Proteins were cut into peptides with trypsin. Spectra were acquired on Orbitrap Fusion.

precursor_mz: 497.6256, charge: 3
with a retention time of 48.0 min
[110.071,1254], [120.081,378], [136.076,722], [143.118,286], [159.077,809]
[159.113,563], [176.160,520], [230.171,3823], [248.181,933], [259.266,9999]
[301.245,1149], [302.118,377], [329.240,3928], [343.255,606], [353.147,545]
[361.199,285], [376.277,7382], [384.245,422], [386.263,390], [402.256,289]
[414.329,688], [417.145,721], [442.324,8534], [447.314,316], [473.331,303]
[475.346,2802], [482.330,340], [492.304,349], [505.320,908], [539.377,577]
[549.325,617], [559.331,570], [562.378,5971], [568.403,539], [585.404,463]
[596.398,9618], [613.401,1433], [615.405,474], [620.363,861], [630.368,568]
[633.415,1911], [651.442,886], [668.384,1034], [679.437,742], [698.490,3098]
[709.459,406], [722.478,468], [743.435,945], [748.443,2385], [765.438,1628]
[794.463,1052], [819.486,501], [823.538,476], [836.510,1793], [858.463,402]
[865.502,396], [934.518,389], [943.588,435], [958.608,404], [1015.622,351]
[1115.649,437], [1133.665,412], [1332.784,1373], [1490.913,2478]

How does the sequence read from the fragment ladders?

From precursor m/z 497.6256 and charge 3+, the neutral mass comes to 1489.855 Da.

Take water plus a proton (19.018) as the start and read the y series from the C-terminus:
y1 376.277: +357.259 = K(+229.16)
y2 475.346: +99.069 = V
y3 562.378: +87.032 = S
y4 633.415: +71.037 = A
y5 748.443: +115.028 = maybe D
Whole peptide (MH+) minus the last y ion: 742.42 = a gap, left open

The b series goes from the N-terminus, and its starting value is a proton (1.007):
b1 329.240: +328.233 = V with the terminal +229.16
b2 442.324: +113.084 = L/I
b3 539.377: +97.053 = P
b4 596.398: +57.021 = G
b5 743.435: +147.037 = M(+15.99)
b6 858.463: +115.028 = maybe D

From these steps alone: [TMT6plex]-VLPGM[Oxidation]<115.028>ASVK[TMT6plex]. Any L could be I.

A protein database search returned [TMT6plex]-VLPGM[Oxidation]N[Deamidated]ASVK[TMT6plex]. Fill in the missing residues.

N[Deamidated] weighs 115.027, for the gap of 115.028.
Its calculated mass is 1489.858 Da, and the precursor gives 1489.855.

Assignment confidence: confident
Peak identities:
* 159.08 = int(AS)
* 230.17 = tag ion
* 301.25 = a1
* 302.12 = int(PGM[Oxidation])
* 329.24 = b1
* 376.28 = y1
* 414.33 = a2
* 417.15 = int(PGM[Oxidation]N[Deamidated])
* 442.32 = b2
* 475.35 = y2
* 539.38 = b3
* 562.38 = y3
* 568.40 = a4
* 596.40 = b4
* 615.41 = y4-H2O
* 633.42 = y4
* 679.44 = b5-CH4SO
* 743.44 = b5
* 748.44 = y5
* 794.46 = b6-CH4SO
* 858.46 = b6
* 865.50 = b7-CH4SO